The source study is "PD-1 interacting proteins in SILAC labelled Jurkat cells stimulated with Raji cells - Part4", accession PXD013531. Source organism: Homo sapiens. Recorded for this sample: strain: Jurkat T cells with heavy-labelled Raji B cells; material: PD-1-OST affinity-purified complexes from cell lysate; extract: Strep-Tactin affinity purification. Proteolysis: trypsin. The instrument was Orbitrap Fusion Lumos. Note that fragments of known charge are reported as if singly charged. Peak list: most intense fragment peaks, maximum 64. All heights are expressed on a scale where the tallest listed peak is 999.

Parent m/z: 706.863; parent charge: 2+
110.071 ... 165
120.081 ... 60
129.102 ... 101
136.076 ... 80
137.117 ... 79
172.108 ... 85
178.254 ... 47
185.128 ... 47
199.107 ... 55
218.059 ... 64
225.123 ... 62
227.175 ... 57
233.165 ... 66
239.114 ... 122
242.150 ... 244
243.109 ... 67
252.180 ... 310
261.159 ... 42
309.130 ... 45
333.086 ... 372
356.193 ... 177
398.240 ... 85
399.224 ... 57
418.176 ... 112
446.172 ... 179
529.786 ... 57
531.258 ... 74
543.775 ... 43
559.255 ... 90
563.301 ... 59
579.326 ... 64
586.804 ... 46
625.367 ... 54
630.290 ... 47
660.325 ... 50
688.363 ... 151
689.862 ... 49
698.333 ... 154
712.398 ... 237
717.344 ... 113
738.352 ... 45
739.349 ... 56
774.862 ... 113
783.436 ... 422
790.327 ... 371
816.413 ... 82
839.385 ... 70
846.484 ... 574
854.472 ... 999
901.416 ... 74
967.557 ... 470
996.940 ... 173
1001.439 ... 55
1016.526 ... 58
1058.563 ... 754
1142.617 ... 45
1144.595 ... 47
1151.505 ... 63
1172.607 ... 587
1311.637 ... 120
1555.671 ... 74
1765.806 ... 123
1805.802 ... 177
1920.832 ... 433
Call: C[+57.0215]GDLLAASQVVNR[+10.0083] - very high
Molecular formula: C51[13C]6H99N15[15N]4O20S
Calculated mass: 1411.7117 Da
Cleavages seen: 9 of 12
Source protein: Nuclear pore complex protein Nup93 (NUP93, Q8N1F7)
Residues: 328-340
Measured neutral mass: 1411.711 Da
Assignments:
y1 +R[+10.0083]	185.128
y3 +VN	398.240
y5 +QV	625.367
y6 +S	712.398
y7 +A	783.436
y8 +A	854.472
y9 +L	967.557
b2 +C[+57.0215]G	218.059
b3 +D	333.086
b4 +L	446.172
b5 +L	559.255
b6 +A	630.290
a4	418.176
a5	531.258
GDLL internal	399.224